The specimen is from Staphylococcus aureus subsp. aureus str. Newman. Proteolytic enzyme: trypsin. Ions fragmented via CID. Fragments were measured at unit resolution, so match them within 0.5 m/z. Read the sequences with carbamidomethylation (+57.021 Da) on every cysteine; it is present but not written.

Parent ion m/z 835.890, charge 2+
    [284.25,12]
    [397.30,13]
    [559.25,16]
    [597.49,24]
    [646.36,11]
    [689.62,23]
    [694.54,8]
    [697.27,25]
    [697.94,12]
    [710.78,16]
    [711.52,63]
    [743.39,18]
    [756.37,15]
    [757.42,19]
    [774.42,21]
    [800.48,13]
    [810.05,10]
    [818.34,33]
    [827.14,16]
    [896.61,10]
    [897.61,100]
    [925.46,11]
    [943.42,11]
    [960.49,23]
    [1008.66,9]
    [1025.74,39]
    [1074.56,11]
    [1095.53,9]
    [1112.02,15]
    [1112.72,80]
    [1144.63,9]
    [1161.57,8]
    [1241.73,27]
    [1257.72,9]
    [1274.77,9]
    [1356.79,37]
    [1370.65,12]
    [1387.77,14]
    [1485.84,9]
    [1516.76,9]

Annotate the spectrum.
284.25 y2
397.30 y3
559.25 b5
597.49 y5
646.36 b6
694.54 y6-NH3
711.52 y6
743.39 y12(2+)
756.37 b7-H2O
757.42 b7-NH3
774.42 b7
800.48 y13(2+)
827.14 precursor-H2O(2+)
897.61 y7
943.42 b8-NH3
960.49 b8
1008.66 y8-NH3
1025.74 y8
1074.56 b9
1112.72 y9
1161.57 b10
1241.73 y10
1274.77 b11
1356.79 y11
1370.65 b12-NH3
1387.77 b12
1485.84 y12
1516.76 b13

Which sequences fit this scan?
ANEDESQWNSLLEK(+8), very high, 99%

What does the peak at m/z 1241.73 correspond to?
m/z 1241.73, ion y10, the last 10 residues (ESQWNSLLEK), charge 1+.

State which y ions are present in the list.
y2, y3, y5, y6, y7, y8, y9, y10, y11, y12 and y13.